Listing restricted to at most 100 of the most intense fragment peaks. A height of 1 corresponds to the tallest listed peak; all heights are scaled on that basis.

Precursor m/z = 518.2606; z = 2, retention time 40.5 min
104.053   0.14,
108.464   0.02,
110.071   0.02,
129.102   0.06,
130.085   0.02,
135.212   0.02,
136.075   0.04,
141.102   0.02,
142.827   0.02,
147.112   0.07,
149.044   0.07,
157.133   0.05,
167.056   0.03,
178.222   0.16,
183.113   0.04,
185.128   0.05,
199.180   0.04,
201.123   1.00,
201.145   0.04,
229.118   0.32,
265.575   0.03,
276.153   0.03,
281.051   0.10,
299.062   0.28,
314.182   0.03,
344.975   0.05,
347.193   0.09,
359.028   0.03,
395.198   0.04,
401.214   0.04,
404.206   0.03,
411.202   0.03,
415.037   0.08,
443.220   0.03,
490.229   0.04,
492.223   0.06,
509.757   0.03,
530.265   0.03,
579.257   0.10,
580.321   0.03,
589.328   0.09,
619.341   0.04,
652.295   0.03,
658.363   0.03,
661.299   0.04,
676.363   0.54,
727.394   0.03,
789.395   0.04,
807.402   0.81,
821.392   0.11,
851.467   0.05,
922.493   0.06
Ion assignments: y1 at 147.11 | y2 at 276.15 | y3 at 347.19 | y4 at 589.33 | y5 at 676.36 | y6 at 807.40 | y6++ at 404.21 | b2 at 229.12 | y1-H2O at 129.10 | y1-NH3 at 130.09 | y6-H2O at 789.40 | y6-H2O++ at 395.20 | a2 at 201.12 | internal K[+114.0429]A at 314.18 | internal SK[+114.0429]A at 401.21 | imm M at 104.05
Best hit: DLMSK[+114.0429]AEK, probability 0.99
Molecular formula: C42H74N12O16S; Error: +0.0 ppm; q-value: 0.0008; Protein: Phosphoglycerate kinase 1 (PGK1, P00558); Position in protein: 268-275; Protein's organism: Homo sapiens; Measured neutral mass: 1034.507 Da

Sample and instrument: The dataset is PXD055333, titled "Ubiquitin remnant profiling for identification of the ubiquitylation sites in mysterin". Origin (species): Homo sapiens. Sample details: strain: HEK293T; material: cells; genotype: mysterin RING finger mutant (H4014N) overexpression; extract: K-ε-GG ubiquitin remnant peptide enrichment. The peptides come from proteins digested with trypsin. Mass spectrometer Orbitrap Fusion Lumos, fragmentation HCD.